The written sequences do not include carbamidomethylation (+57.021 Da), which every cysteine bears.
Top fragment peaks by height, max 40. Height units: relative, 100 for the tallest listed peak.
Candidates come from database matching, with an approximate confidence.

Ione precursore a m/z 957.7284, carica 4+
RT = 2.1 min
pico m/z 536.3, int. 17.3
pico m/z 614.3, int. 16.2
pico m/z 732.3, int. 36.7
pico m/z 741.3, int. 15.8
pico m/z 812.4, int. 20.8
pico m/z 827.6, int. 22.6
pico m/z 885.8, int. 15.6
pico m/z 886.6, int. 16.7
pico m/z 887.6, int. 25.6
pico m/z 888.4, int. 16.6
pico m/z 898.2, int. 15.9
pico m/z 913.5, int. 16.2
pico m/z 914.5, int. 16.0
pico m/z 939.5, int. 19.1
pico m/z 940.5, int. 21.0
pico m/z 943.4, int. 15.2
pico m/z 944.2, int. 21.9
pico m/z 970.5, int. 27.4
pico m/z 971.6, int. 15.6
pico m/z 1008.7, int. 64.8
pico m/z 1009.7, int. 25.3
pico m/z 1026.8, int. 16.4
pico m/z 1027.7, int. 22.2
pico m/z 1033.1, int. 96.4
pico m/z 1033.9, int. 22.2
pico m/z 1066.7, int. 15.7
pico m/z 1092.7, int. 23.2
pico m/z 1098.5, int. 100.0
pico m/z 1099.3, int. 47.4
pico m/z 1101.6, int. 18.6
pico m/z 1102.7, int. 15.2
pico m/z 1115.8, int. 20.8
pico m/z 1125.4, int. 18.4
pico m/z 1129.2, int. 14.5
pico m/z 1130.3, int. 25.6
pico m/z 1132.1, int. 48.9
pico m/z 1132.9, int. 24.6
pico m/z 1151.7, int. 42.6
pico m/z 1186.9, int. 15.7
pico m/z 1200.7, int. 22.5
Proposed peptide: ASYITPVPGGVGPMTVATLIENTLQACIEYHDPQGK
Certainty: 90%
Modifications: only the fixed ones
Molecular formula: C169H267N43O54S2
Calculated mass: 3826.8910 Da
Matched intensity: 43%
Residues whose order the peaks leave open: A1-I4, P6-V7, P8-G9, V11-T15, V16-A17, T18-L19, I20-E21, N22-K36
What each peak is: 536.3 b5, 732.3 b7, 886.6 b9, 887.6 y15^2+, 943.4 b10, 1008.7 y17^2+, 1033.1 y29^3+, 1098.5 y31^3+, 1115.8 y19^2+, 1132.1 y32^3+, 1200.7 y21^2+

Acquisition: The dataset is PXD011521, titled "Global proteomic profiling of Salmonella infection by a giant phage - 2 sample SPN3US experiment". Peptides were produced with trypsin as the protease. Recorded on LTQ Orbitrap Velos. Expect fragment mass errors of up to 0.5 m/z.